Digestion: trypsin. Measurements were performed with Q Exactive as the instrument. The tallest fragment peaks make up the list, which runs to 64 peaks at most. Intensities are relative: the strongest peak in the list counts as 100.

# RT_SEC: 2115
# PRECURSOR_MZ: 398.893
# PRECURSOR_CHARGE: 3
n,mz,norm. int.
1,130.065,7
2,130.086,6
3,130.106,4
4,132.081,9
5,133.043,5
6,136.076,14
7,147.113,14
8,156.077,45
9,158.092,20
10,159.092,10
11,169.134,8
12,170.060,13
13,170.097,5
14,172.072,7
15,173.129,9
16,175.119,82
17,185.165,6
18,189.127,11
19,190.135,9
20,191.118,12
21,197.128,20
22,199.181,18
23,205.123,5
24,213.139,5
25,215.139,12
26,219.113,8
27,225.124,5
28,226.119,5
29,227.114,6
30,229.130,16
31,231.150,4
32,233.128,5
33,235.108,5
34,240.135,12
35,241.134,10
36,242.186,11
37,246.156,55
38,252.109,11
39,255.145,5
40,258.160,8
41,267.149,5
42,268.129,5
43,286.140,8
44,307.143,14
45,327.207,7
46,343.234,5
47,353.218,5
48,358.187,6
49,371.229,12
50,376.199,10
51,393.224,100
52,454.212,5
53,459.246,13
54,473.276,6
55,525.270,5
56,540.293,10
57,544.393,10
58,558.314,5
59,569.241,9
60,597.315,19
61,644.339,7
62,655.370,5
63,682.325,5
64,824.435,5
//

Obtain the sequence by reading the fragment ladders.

For precursor m/z 398.893 and charge 3+: neutral mass 1193.657 Da.

y ladder, read from the C-terminal end, beginning with water plus a proton (19.018):
y1 175.119: +156.101 = R
y2 246.156: +71.037 = A
y3 393.224: +147.068 = F
y4 540.293: +147.069 = F
y5 597.315: +57.022 = G
y7 824.435: +227.120 = a gap consistent with A + R, or L/I + N, or Q + V
Last y -> MH+ (whole peptide): 370.23 = a stretch that the mass alone does not identify

Stepping through the b ions from the N-terminus, beginning from a proton (1.007):
b2 242.186: +241.179 = a gap consistent with K + L/I
b3 371.229: +129.043 = E

Combined: <gap 241.179>E<gap 227.120>GFFAR. These steps give only the mass of each gap.

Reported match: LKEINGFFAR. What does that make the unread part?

241.179: LK, 241.179 by calculation
227.120: IN, 227.127 by calculation
Its calculated mass is 1193.656 Da, and the precursor gives 1193.657.

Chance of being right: 0.99
Annotation:
175.119	y1
246.156	y2
393.224	y3
540.293	y4
597.315	y5
824.435	y7
242.186	b2
371.229	b3
158.092	y1-NH3
229.130	y2-NH3
376.199	y3-NH3
353.218	b3-H2O
343.234	a3
172.072	int. NG
191.118	int. FA-CO
219.113	int. FA